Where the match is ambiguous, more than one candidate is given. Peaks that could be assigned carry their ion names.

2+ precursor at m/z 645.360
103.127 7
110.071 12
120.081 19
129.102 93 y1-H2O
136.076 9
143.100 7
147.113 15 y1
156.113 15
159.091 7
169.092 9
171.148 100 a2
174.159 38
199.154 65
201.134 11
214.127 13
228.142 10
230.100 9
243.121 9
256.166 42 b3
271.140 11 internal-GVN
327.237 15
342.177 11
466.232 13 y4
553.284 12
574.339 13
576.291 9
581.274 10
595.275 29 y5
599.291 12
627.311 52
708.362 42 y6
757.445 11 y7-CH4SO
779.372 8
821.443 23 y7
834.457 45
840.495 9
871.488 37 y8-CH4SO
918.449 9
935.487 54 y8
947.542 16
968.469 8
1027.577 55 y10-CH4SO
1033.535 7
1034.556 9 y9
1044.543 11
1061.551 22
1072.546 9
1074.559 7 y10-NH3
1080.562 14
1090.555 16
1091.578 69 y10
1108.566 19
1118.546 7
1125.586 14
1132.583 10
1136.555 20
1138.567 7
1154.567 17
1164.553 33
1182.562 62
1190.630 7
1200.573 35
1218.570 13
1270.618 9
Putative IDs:
  VVGVNLIEM[+15.9949]ATK - very strong, 99%
Mods: oxidation on M9
Molecular formula: C56H100N14O18S
Bond coverage: 8 of 11
Observed mass: 1288.705 Da

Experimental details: Proteins were subjected to digestion with trypsin.